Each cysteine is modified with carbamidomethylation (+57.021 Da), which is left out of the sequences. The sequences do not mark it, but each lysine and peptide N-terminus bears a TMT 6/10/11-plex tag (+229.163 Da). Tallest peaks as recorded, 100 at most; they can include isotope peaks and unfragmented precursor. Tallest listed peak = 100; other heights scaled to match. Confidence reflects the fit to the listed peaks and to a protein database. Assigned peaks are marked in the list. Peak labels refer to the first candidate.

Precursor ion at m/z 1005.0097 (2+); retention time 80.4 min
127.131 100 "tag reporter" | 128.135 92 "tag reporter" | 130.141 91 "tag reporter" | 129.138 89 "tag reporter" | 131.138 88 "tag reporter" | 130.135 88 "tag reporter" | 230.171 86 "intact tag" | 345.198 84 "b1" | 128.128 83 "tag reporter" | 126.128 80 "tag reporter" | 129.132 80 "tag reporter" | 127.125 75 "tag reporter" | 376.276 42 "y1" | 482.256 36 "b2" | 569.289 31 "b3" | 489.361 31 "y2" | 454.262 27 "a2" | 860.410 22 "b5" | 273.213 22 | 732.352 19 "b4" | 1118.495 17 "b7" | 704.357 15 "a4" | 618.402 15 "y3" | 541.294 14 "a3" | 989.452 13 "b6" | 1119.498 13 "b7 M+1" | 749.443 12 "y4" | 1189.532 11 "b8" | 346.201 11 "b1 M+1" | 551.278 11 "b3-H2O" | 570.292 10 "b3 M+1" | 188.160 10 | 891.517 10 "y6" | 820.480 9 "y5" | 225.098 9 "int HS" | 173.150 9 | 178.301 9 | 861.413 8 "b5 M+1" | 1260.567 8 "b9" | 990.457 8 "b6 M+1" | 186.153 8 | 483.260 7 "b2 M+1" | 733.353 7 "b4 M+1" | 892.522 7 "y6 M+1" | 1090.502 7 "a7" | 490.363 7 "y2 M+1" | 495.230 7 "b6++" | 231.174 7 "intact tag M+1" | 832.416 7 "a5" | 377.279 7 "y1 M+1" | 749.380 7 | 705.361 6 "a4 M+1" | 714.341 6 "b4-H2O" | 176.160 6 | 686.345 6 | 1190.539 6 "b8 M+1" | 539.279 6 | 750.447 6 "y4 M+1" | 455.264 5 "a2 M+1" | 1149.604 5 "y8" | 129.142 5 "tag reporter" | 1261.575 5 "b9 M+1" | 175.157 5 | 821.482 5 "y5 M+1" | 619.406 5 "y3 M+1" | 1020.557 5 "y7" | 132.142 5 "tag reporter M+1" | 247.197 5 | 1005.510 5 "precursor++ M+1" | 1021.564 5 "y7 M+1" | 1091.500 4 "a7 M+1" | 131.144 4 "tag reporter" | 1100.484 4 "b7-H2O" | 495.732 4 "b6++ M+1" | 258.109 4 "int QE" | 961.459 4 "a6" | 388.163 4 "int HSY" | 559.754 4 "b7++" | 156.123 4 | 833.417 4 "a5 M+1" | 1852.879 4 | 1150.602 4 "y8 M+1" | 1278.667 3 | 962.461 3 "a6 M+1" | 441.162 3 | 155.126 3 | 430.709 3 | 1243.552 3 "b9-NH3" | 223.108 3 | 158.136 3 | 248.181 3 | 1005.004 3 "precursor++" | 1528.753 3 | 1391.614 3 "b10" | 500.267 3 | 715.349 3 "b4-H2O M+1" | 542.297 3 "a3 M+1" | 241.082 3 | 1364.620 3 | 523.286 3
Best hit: DHSYQEEAAMELK, probability 99%
Chemical formula: C81[13C]8H139N19[15N]2O29S
Theoretical neutral mass: 2007.9977 Da
Precursor error: +3.5 ppm
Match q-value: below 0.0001
Measured neutral mass: 2008.005 Da
Order not fixed by the main ion series: none

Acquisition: Organism(s): Mus musculus. The sample: material: spinal cord, Triton X-100 insoluble fraction; extract: 0.5% Triton X-100 insoluble fraction. Digestion enzyme: trypsin. The experiment used Orbitrap Fusion Lumos as its mass spectrometer.